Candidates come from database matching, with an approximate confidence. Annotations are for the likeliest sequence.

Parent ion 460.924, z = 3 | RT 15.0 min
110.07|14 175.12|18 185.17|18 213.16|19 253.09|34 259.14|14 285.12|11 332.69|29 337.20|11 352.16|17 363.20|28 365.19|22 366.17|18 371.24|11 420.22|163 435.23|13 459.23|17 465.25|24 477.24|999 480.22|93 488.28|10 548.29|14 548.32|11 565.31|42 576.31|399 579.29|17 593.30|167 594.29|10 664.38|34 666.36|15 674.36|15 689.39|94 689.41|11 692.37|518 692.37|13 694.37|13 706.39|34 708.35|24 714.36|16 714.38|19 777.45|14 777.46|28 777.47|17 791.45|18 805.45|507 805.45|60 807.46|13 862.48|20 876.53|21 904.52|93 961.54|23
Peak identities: y1 (175.12) | y3 (363.20) | y4 (420.22) | y5 (477.24) | y6 (576.31) | y7 (689.39) | b4 (365.19) | b5 (480.22) | b6 (593.30) | b7 (692.37) | b8 (805.45) | b9 (904.52) | b10 (961.54) | y2-NH3 (259.14) | y5-H2O (459.23) | b7-H2O (674.36) | a6 (565.31) | a7 (664.38) | a8 (777.46) | a9 (876.53) | int. IV-CO (185.17) | int. IV (213.16) | int. HD (253.09) | int. VHD (352.16) | int. HDI (366.17) | int. VHDI (465.25) | imm. H (110.07)
Best match: GAVHDIVLVGGSTR
Est. probability: 0.99
Also possible: -
Modifications: none | Molecular formula: C59H101N19O19 | Matched intensity: 64% | Backbone bonds with an ion: 9 of 13 | Order not fixed by the main ion series: G1-H4, S12-T13

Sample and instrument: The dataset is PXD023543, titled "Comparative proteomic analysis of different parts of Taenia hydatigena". The sample originates from Taenia hydatigena. The study compares the proteomes of two parts of the larval cyst (Cysticercus tenuicollis) of the canine tapeworm Taenia hydatigena: the scolex (CS) and the cyst without the scolex (CWS). The cysts were collected from the mesentery of slaughtered sheep and profiled by label-free LC-MS/MS, with selected proteins validated by Western blotting. The peptides result from digestion with trypsin. Analysis was carried out on TripleTOF 5600.